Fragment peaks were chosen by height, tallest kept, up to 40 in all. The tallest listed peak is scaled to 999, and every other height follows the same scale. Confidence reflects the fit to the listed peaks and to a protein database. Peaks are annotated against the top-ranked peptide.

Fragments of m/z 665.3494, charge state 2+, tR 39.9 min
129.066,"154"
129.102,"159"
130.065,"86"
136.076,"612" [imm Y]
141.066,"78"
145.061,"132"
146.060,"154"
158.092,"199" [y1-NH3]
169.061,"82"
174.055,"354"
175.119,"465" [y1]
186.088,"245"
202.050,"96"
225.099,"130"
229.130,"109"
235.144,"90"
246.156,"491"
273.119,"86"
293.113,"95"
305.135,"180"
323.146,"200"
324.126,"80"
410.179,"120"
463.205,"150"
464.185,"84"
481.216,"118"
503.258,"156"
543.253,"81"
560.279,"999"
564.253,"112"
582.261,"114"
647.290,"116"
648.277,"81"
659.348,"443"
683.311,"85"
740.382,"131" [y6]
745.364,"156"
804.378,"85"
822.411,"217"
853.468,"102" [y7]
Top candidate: IAYELNSVQHR
Confidence: 0.55
Neutral mass: 1328.684 Da

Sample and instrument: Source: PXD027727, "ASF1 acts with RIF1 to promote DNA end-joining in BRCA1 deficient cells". The sample was sourced from Homo sapiens. The protease used was trypsin. Instrument: Q Exactive HF (fragmentation by HCD).